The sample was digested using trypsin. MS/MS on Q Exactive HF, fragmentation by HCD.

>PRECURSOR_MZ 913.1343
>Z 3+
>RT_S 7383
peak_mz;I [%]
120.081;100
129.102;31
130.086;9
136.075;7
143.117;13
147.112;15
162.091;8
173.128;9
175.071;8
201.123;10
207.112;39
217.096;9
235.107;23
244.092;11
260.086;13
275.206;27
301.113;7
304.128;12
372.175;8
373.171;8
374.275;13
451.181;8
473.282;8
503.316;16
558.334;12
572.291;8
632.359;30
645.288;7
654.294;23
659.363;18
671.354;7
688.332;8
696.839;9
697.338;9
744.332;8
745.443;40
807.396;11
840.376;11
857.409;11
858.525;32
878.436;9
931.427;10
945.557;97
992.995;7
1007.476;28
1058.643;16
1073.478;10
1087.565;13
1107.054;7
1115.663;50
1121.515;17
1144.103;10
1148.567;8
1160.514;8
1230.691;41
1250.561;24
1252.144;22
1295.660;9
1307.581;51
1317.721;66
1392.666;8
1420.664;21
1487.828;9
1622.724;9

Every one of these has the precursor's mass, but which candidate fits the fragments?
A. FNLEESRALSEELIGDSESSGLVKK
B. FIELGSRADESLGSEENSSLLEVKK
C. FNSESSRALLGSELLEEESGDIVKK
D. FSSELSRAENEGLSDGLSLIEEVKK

FSSELSRAENEGLSDGLSLIEEVKK, listed as D. Totals of matched b and y ions: 4 for A, 5 for B, 4 for C and 32 for D.

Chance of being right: 0.99
Identified fragments:
147.112	y1
275.206	y2
374.275	y3
503.316	y4
632.359	y5
745.443	y6
858.525	y7
945.557	y8
473.282	y8^2+
1058.643	y9
1115.663	y10
558.334	y10^2+
1230.691	y11
1317.721	y12
659.363	y12^2+
1487.828	y14
1087.565	y20^2+
1144.103	y21^2+
1252.144	y23^2+
1295.660	y24^2+
235.107	b2
451.181	b4
807.396	b7
878.436	b8
1007.476	b9
1121.515	b10
1250.561	b11
1307.581	b12
654.294	b12^2+
1420.664	b13
1622.724	b15
840.376	b16^2+
129.102	y1-18
130.086	y1-17
217.096	b2-18
304.128	b3-18
645.288	b12-18^2+
931.427	b18-18^2+
207.112	a2
1392.666	a13
173.128	internal LS-28
175.071	internal SS
201.123	internal LS
244.092	internal EN
260.086	internal SDG
301.113	internal NEG
372.175	internal IEE
373.171	internal GLSD
120.081	immonium F